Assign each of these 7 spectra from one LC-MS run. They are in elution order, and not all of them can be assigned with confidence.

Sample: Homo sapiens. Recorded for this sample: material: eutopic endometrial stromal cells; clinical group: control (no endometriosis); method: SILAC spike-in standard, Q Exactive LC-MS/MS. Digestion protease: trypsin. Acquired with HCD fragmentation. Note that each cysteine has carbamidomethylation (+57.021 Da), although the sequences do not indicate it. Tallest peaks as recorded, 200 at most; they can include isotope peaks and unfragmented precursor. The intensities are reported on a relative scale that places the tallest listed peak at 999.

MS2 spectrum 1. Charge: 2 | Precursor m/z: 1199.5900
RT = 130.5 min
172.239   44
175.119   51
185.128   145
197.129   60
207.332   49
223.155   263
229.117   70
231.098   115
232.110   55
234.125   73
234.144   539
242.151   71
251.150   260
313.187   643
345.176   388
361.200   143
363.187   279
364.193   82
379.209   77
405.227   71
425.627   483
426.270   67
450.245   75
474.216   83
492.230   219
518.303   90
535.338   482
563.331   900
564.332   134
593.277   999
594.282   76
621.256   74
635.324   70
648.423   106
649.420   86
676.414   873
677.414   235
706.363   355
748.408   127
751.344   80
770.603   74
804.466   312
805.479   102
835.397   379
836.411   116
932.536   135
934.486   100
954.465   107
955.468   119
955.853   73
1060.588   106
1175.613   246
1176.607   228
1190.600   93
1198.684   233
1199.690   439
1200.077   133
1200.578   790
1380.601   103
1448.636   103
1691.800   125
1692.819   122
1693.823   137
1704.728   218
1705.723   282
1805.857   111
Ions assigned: [(234.144, "y2"), (363.187, "y3"), (492.230, "y4"), (593.277, "y5"), (706.363, "y6"), (835.397, "y7"), (185.128, "b2"), (313.187, "b3"), (426.270, "b4"), (563.331, "b5"), (676.414, "b6"), (804.466, "b7"), (932.536, "b8"), (1060.588, "b9"), (1175.613, "b10"), (1691.800, "b14"), (345.176, "y3-H2O"), (474.216, "y4-H2O"), (1704.728, "y14-NH3"), (535.338, "a5"), (223.155, "internal IH-CO"), (229.117, "internal VE"), (231.098, "internal TE"), (242.151, "internal QI"), (251.150, "internal IH"), (379.209, "internal QIH"), (450.245, "internal AQIH"), (364.193, "y3+i"), (564.332, "b5+i"), (594.282, "y5+i"), (677.414, "b6+i"), (1176.607, "b10+i"), (1705.723, "y14-NH3+i")]
Proposed sequence: LAQIHIQQQDQCVEITEESK with an M+1 precursor
How sure: 0.90

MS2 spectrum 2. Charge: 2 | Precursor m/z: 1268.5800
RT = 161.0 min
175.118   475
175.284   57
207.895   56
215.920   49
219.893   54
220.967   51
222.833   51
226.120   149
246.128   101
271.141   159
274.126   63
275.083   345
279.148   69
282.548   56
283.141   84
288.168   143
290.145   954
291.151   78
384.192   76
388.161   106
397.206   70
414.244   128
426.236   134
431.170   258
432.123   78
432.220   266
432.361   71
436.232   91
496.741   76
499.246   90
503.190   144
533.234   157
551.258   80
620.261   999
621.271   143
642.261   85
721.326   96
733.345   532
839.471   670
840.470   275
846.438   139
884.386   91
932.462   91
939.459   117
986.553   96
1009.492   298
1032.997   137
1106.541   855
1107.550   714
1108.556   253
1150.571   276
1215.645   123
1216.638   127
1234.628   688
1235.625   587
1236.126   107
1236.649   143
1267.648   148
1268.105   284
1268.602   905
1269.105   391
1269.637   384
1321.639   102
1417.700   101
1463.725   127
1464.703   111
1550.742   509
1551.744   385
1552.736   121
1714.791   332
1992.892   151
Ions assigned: [(175.118, "y1"), (290.145, "y2"), (533.234, "y5"), (620.261, "y6"), (733.345, "y7"), (846.438, "y8"), (1009.492, "y9"), (1106.541, "y10"), (1234.628, "y11"), (1463.725, "y14"), (1550.742, "y15"), (271.141, "b3"), (431.170, "b4"), (1216.638, "y11-H2O"), (642.261, "b6-NH3"), (275.083, "internal NC"), (503.190, "internal NCID"), (291.151, "y2+i"), (621.271, "y6+i"), (1107.550, "y10+i"), (1108.556, "y10+2i"), (1235.625, "y11+i"), (1551.744, "y15+i"), (1552.736, "y15+2i")]
Proposed sequence: GVNCIDYYSGGDKPYLISGADDR with an M+1 precursor
How sure: 0.90

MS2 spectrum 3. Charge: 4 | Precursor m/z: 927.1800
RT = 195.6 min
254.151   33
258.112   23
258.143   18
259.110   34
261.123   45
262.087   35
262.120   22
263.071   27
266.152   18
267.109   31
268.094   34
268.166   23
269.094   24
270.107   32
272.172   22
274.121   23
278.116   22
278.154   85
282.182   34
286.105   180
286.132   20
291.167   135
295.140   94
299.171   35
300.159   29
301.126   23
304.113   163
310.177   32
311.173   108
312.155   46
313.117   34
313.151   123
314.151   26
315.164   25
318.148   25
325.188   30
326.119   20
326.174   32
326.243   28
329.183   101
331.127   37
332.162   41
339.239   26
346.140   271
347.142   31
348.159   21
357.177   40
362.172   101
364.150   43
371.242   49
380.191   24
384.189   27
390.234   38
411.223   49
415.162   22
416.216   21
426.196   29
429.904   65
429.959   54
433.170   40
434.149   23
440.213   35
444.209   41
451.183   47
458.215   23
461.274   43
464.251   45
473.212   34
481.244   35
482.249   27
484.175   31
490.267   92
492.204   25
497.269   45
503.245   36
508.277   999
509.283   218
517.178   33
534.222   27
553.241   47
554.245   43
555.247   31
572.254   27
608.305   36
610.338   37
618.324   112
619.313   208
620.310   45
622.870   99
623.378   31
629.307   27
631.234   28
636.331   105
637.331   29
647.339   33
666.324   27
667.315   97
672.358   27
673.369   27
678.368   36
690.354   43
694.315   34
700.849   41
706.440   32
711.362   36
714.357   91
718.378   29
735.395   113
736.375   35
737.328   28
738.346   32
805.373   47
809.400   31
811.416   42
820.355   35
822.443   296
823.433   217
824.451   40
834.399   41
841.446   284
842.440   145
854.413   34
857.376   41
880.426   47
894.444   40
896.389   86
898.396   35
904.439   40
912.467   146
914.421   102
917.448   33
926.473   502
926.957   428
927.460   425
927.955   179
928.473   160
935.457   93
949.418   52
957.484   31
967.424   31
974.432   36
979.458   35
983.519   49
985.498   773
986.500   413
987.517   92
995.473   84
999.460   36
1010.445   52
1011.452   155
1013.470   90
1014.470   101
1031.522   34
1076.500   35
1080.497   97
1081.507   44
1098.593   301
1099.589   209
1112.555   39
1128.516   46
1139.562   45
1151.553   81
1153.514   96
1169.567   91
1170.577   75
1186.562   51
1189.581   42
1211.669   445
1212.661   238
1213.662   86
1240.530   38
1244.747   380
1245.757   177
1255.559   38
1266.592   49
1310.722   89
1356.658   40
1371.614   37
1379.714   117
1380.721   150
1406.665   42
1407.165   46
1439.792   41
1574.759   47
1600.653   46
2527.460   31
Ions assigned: [(411.223, "y3"), (508.277, "y4"), (636.331, "y5"), (735.395, "y6"), (822.443, "y7"), (985.498, "y8"), (1098.593, "y9"), (1211.669, "y10"), (1310.722, "y11"), (1139.562, "y19(2+)"), (904.439, "y22(3+)"), (1406.665, "y23(2+)"), (364.150, "b3"), (451.183, "b4"), (1153.514, "b30(3+)"), (490.267, "y4-H2O"), (618.324, "y5-H2O"), (619.313, "y5-NH3"), (718.378, "y6-NH3"), (346.140, "b3-H2O"), (433.170, "b4-H2O"), (261.123, "internal PY"), (262.087, "internal TC"), (267.109, "internal EH"), (286.105, "internal SES-H2O"), (304.113, "internal SES"), (315.164, "internal SVQ"), (325.188, "internal VQP"), (326.243, "internal VLI"), (329.183, "internal GGIT"), (331.127, "internal SEGG"), (357.177, "internal EGGI"), (362.172, "internal PYT"), (434.149, "internal CSW"), (347.142, "b3-H2O+i"), (509.283, "y4+i"), (637.331, "y5+i"), (986.500, "y8+i"), (1099.589, "y9+i"), (1407.165, "y23(2+)+i")]
Proposed sequence: FSESSEGGITCSWVEHQ[+0.9840]DDDKVLIYSVQPYTK
How sure: 0.75
Alternative assignments: FSESSEGGITCSWVEHQDDDKVLIYSVQPYTK with an M+1 precursor, 0.10
The extra dalton could be deamidation or an isotope peak.

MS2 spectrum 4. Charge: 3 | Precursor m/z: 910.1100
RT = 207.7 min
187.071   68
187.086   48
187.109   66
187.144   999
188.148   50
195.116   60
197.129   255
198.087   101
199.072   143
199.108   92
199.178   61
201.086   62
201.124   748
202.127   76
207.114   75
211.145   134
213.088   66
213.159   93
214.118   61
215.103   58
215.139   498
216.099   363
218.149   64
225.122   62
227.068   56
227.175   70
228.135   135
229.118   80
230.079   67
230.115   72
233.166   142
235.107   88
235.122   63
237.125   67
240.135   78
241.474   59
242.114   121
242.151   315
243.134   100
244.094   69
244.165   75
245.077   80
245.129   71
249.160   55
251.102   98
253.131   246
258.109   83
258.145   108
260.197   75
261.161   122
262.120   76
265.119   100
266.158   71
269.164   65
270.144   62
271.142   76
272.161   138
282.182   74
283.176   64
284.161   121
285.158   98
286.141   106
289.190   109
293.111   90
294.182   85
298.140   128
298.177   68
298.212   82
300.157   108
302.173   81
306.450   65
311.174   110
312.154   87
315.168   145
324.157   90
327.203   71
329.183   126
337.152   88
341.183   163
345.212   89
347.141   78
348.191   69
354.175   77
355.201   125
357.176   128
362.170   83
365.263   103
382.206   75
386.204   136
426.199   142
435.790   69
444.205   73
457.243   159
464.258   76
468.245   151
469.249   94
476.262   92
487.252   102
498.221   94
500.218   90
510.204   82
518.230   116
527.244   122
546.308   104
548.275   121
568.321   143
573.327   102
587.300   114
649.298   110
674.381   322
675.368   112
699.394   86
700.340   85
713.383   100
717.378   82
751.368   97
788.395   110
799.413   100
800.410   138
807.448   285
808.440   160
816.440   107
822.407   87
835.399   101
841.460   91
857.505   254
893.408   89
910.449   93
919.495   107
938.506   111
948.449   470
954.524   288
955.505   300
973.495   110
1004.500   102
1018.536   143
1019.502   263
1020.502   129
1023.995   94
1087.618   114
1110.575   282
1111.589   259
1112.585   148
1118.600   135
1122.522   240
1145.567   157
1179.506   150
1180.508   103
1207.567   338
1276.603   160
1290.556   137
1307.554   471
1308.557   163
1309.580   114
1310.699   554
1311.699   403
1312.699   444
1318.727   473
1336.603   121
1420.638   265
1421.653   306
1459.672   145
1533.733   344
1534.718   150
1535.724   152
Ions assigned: [(546.308, "y4"), (948.449, "y8"), (1179.506, "y10"), (1307.554, "y11"), (1420.638, "y12"), (1533.733, "y13"), (215.139, "b2"), (272.161, "b3"), (386.204, "b4"), (1290.556, "y11-NH3"), (197.129, "b2-H2O"), (468.245, "b5-NH3"), (187.144, "a2"), (244.165, "a3"), (198.087, "internal AGS-H2O"), (216.099, "internal AGS"), (271.142, "internal GNV"), (285.158, "internal LGN"), (315.168, "internal NVT"), (347.141, "internal MSQ"), (510.204, "internal YMSQ"), (188.148, "a2+i"), (469.249, "b5-NH3+i"), (1180.508, "y10+i"), (1308.557, "y11+i"), (1421.653, "y12+i")]
Proposed sequence: TLGNVTYMSQVLIQCAGSEEKNER with an M+1 precursor
How sure: 0.75
Alternative assignments: TLGNVTYMSQ[+0.9840]VLIQCAGSEEKNER, 0.15

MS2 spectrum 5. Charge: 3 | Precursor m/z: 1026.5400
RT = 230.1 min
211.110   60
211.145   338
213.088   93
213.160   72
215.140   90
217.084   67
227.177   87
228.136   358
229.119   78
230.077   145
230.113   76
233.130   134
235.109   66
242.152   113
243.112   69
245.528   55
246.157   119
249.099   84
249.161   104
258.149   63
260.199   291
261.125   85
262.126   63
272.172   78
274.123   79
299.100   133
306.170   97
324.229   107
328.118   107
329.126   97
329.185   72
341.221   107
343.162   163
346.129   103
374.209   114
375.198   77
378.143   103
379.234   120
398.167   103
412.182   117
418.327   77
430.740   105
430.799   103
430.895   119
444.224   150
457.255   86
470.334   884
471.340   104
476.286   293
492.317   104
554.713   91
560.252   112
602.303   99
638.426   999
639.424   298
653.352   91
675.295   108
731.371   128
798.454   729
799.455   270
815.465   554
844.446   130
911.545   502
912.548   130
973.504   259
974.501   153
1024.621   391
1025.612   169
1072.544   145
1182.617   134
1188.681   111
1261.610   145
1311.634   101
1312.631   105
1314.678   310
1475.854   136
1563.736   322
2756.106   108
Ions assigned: [(260.199, "y2"), (470.334, "y4"), (638.426, "y6"), (798.454, "y7"), (911.545, "y8"), (1024.621, "y9"), (228.136, "b2"), (343.162, "b3"), (973.504, "y17-NH3(2+)"), (211.110, "b2-NH3"), (412.182, "b4-H2O"), (324.229, "internal PIL"), (329.126, "internal CPA"), (329.185, "internal TLN"), (379.234, "internal PAPI"), (492.317, "internal PAPIL"), (471.340, "y4+i"), (639.424, "y6+i"), (799.455, "y7+i"), (912.548, "y8+i")]
Proposed sequence: INDSVTLNEKPFSVEDTYLLCPAPILK with an M+1 precursor
How sure: 0.85

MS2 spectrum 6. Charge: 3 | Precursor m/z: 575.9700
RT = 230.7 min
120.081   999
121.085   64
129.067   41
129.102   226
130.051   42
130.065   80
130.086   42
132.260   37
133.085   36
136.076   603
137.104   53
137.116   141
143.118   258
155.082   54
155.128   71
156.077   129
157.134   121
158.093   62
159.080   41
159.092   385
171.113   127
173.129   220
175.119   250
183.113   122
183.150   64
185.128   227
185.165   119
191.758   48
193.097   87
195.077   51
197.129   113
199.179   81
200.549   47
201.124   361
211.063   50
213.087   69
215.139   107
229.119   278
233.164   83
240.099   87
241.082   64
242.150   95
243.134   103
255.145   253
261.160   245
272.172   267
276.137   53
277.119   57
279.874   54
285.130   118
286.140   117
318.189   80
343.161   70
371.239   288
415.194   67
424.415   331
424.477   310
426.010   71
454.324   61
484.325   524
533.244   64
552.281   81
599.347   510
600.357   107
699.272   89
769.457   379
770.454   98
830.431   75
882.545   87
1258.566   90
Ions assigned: [(175.119, "y1"), (272.172, "y2"), (371.239, "y3"), (484.325, "y4"), (599.347, "y5"), (769.457, "y7"), (882.545, "y8"), (229.119, "b2"), (415.194, "b3"), (158.093, "y1-NH3"), (255.145, "y2-NH3"), (201.124, "a2"), (286.140, "internal GLD"), (159.092, "imm W"), (770.454, "y7+i")]
Proposed sequence: LDWGNEQLGLDLVPR with an M+1 precursor
How sure: 0.85

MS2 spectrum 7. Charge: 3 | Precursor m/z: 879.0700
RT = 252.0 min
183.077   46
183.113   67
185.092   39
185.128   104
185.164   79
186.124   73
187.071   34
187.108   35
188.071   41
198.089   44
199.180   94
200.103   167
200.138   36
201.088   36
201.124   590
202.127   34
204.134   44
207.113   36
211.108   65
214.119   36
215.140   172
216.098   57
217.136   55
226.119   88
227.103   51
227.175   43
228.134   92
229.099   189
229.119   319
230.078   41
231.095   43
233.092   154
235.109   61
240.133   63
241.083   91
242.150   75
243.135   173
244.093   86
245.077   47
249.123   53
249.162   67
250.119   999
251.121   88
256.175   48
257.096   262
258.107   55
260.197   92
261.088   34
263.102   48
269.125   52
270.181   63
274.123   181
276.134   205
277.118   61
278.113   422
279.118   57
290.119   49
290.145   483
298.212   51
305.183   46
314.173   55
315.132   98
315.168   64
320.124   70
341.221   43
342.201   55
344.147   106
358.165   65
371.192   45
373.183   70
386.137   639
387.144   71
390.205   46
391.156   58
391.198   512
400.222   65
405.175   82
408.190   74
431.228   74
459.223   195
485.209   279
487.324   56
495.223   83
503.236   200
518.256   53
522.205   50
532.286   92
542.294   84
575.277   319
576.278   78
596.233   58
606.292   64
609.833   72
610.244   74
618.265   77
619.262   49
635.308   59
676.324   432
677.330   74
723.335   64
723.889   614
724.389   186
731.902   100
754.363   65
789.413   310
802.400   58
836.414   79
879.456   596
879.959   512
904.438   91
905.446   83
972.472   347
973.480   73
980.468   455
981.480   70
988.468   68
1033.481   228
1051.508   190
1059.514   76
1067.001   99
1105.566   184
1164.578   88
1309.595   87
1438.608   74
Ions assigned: [(290.145, "y2"), (405.175, "y3"), (518.256, "y4"), (575.277, "y5"), (676.324, "y6"), (789.413, "y7"), (904.438, "y8"), (1033.481, "y9"), (1309.595, "y11"), (278.113, "b2"), (391.198, "b3"), (261.088, "b2-NH3"), (373.183, "b3-H2O"), (250.119, "a2"), (315.168, "internal GKE"), (344.147, "internal IDD"), (522.205, "internal MDFQ"), (251.121, "a2+i"), (279.118, "b2+i"), (576.278, "y5+i"), (677.330, "y6+i"), (905.446, "y8+i")]
Proposed sequence: NYIMDFQVGKEFEEDLTGIDDR with an M+1 precursor
How sure: 0.75
Alternative assignments: NYIMDFQ[+0.9840]VGKEFEEDLTGIDDR, 0.15
The extra dalton could be deamidation or an isotope peak.